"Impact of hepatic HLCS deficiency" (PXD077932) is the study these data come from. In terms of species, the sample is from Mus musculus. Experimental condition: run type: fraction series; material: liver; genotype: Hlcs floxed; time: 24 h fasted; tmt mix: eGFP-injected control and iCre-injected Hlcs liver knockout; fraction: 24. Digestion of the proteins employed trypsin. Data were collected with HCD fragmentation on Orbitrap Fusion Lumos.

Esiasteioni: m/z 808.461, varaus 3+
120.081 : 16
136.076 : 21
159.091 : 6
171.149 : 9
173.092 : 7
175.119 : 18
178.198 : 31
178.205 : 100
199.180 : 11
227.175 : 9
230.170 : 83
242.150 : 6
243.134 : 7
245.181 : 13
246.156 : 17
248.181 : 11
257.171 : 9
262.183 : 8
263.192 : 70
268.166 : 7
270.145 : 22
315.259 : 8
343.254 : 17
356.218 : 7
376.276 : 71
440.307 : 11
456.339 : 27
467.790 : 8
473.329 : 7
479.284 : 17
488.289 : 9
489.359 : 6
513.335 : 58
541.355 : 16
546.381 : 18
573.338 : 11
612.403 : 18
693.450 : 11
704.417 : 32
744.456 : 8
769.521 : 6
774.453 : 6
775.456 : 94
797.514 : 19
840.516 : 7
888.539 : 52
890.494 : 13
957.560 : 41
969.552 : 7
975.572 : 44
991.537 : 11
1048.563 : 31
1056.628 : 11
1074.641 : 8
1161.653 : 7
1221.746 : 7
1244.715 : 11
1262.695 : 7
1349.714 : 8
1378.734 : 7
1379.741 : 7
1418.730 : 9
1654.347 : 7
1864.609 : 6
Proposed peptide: [+229.1629]-PLTYAISVSTLGTDYVHK[+229.1629]
Conf.: 98%
Modified residues: a TMT 6/10/11-plex tag on the N-terminus and a TMT 6/10/11-plex tag on K18 | Protein's organism: Mus musculus
Interpreted peaks: 775.456 b5; 230.170 cleaved tag; 376.276 y1; 513.335 y2; 888.539 b6; 975.572 b7; 957.560 b7-H2O; 704.417 b4; 1048.563 y7; 136.076 Imm-Y; 612.403 y3; 541.355 b3; 890.494 y5; 440.307 b2; 1244.715 b10-H2O; 991.537 y6; 1056.628 b8-H2O; 257.171 y2 2+; 1074.641 b8